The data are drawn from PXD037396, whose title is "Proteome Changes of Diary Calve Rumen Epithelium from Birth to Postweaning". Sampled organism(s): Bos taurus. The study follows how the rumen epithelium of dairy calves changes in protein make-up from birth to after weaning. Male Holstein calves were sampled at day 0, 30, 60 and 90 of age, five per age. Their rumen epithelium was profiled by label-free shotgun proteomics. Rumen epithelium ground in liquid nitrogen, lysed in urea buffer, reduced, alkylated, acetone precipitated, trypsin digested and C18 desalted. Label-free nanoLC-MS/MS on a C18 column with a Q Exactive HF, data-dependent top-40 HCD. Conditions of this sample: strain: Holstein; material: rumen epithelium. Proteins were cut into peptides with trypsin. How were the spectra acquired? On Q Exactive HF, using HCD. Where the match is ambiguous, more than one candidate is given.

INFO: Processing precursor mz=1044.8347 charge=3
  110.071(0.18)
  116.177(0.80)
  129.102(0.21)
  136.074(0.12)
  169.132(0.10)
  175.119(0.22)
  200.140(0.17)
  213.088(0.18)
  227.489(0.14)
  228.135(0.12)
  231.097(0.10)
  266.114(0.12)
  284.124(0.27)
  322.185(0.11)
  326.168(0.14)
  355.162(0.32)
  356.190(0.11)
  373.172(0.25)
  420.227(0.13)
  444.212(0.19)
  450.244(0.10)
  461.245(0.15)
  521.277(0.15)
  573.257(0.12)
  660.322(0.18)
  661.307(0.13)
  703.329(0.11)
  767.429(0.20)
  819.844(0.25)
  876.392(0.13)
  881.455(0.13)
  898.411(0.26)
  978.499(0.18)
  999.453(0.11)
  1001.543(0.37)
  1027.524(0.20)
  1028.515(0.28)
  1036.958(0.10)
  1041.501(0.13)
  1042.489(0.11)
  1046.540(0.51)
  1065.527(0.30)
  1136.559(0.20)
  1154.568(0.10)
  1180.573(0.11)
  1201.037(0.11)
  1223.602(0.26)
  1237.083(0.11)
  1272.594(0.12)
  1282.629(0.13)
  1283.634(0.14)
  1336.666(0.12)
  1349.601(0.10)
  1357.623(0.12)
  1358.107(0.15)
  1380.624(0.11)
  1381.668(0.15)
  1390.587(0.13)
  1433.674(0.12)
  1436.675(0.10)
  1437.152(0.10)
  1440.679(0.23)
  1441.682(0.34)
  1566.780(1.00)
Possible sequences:
1. (ac)-ASTAAETEKPEDHNDLVQLC(cam)NPHIAAMK, probable
Modifications: acetylation on the N-terminus and carbamidomethylation on C20
Elemental formula: C131H210N38O47S2
Error: +5.4 ppm
Intensity explained: 25%
Backbone bonds with an ion: 11 of 27
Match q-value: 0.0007
Protein's organism: Bos taurus
Precursor neutral mass: 3131.482 Da
Residues the ladder does not order: A1-A4, T7-D15, P22-I24, A25-K28
Assigned peaks:
  110.071(0.18) "immonium H"
  116.177(0.80) "none"
  129.102(0.21) "y1-H2O"
  136.074(0.12) "none"
  169.132(0.10) "none"
  175.119(0.22) "none"
  200.140(0.17) "none"
  213.088(0.18) "none"
  227.489(0.14) "none"
  228.135(0.12) "none"
  231.097(0.10) "none"
  266.114(0.12) "none"
  284.124(0.27) "b3-H2O"
  322.185(0.11) "internal-HIA"
  326.168(0.14) "none"
  355.162(0.32) "b4-H2O"
  356.190(0.11) "none"
  373.172(0.25) "b4"
  420.227(0.13) "y4"
  444.212(0.19) "b5"
  450.244(0.10) "none"
  461.245(0.15) "none"
  521.277(0.15) "none"
  573.257(0.12) "b6"
  660.322(0.18) "none"
  661.307(0.13) "none"
  703.329(0.11) "none"
  767.429(0.20) "y7"
  819.844(0.25) "b15++"
  876.392(0.13) "b16++"
  881.455(0.13) "y8"
  898.411(0.26) "none"
  978.499(0.18) "none"
  999.453(0.11) "none"
  1001.543(0.37) "none"
  1027.524(0.20) "none"
  1028.515(0.28) "none"
  1036.958(0.10) "none"
  1041.501(0.13) "y9"
  1042.489(0.11) "none"
  1046.540(0.51) "none"
  1065.527(0.30) "none"
  1136.559(0.20) "none"
  1154.568(0.10) "y10"
  1180.573(0.11) "none"
  1201.037(0.11) "none"
  1223.602(0.26) "none"
  1237.083(0.11) "none"
  1272.594(0.12) "none"
  1282.629(0.13) "y11"
  1283.634(0.14) "y11 13C"
  1336.666(0.12) "none"
  1349.601(0.10) "none"
  1357.623(0.12) "none"
  1358.107(0.15) "none"
  1380.624(0.11) "none"
  1381.668(0.15) "none"
  1390.587(0.13) "none"
  1433.674(0.12) "none"
  1436.675(0.10) "none"
  1437.152(0.10) "none"
  1440.679(0.23) "none"
  1441.682(0.34) "none"
  1566.780(1.00) "none"